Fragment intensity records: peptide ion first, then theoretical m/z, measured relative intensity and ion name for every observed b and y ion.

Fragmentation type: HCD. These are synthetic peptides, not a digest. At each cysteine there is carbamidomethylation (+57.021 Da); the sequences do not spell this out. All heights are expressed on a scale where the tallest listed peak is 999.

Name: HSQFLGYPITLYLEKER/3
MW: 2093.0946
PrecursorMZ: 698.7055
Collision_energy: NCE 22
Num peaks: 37
175.119 210 y1
225.098 702 b2
304.162 140 y2
353.157 176 b3
417.201 195 b7^2
419.227 133 y6^2
432.257 227 y3
465.727 351 b8^2
475.769 117 y7^2
500.225 102 b4
522.269 79 b9^2
526.293 281 y8^2
561.299 301 y4
572.793 249 b10^2
613.309 217 b5
629.335 85 b11^2
631.361 999 y10^2
670.331 378 b6
674.383 471 y5
710.867 227 b12^2
712.893 75 y11^2
741.404 408 y12^2
767.409 63 b13^2
797.946 291 y13^2
831.930 47 b14^2
833.394 974 b7
837.446 635 y6
871.480 434 y14^2
935.509 719 y15^2
950.531 258 y7
960.499 173 b16^2
979.025 819 y16^2
1051.578 454 y8
1144.579 125 b10
1164.662 46 y9
1257.663 72 b11
1261.715 217 y10

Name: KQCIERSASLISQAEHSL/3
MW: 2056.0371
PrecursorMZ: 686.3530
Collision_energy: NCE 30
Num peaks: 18
110.071 999 Imm-H
132.102 229 y1
219.134 189 y2
257.161 88 b2
356.193 407 y3
530.764 189 b9^2
578.304 129 y11^2
587.306 258 b10^2
643.848 191 b11^2
687.364 124 b12^2
751.393 162 b13^2
771.363 285 y7
786.912 150 b14^2
851.433 358 b15^2
884.447 211 y8
900.949 374 y16^2
919.963 118 b16^2
964.978 457 y17^2

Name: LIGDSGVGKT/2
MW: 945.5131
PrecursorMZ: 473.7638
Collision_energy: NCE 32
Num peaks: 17
120.066 38 y1
227.175 221 b2
248.160 116 y2
284.197 24 b3
305.182 309 y3
399.224 11 b4
404.250 60 y4
414.235 7 b9^2
417.222 16 y9^2
461.272 74 y5
486.256 2 b5
543.277 4 b6
548.304 279 y6
642.346 4 b7
663.331 47 y7
720.352 999 y8
833.436 173 y9

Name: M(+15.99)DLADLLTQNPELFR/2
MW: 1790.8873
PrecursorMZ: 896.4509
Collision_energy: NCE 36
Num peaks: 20
175.119 233 y1
263.070 860 b2
322.187 139 y2
376.154 999 b3
435.271 227 y3
447.191 133 b4
562.218 229 b5
564.314 36 y4
661.367 508 y5
675.302 68 b6
775.410 273 y6
788.386 14 b7
903.468 249 y7
1004.516 779 y8
1117.600 574 y9
1230.684 305 y10
1345.711 312 y11
1416.748 250 y12
1529.832 40 y13
1644.859 13 y14

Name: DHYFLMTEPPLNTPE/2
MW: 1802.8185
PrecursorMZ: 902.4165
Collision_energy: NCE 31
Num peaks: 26
148.060 17 y1
245.113 999 y2
253.093 221 b2
346.161 111 y3
416.156 296 b3
460.204 4 y4
519.224 5 b8^2
563.225 237 b4
567.750 9 b9^2
573.288 3 y5
616.276 9 b10^2
670.341 26 y6
676.309 257 b5
729.840 2 b12^2
767.393 277 y7
780.364 12 b13^2
807.349 135 b6
896.436 2 y8
908.397 54 b7
997.484 10 y9
1037.440 131 b8
1134.492 16 b9
1231.545 4 b10
1344.629 7 b11
1458.672 8 b12
1559.720 10 b13

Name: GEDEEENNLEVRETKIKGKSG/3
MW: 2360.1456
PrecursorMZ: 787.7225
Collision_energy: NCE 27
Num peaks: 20
187.071 748 b2
291.166 50 y3
302.098 553 b3
348.188 201 y4
431.141 203 b4
476.283 259 y5
552.330 159 y10^2
560.183 104 b5
589.367 122 y6
601.864 191 y11^2
666.386 342 y12^2
717.462 72 y7
722.928 183 y13^2
779.949 308 y14^2
836.971 763 y15^2
901.492 999 y16^2
966.013 904 y17^2
1030.535 468 y18^2
1088.048 905 y19^2
1202.722 64 y11

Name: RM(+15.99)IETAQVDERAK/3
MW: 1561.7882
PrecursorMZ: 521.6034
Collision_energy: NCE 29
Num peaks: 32
147.113 54 y1
187.629 35 y3^2
218.150 21 y2
252.150 185 y4^2
273.639 53 b4^2
304.144 19 b2
309.664 91 y5^2
324.163 145 b5^2
359.198 288 y6^2
359.681 207 b6^2
374.251 61 y3
417.228 124 b3
423.227 261 y7^2
423.711 180 b7^2
458.746 140 y8^2
473.245 43 b8^2
503.294 343 y4
509.270 82 y9^2
530.758 14 b9^2
546.270 270 b4
618.321 999 y5
647.318 521 b5
673.330 44 b11^2
708.849 78 b12^2
717.389 840 y6
718.355 795 b6
845.448 298 y7
846.414 521 b7
916.485 44 y8
945.482 22 b8
1017.532 15 y9
1060.509 35 b9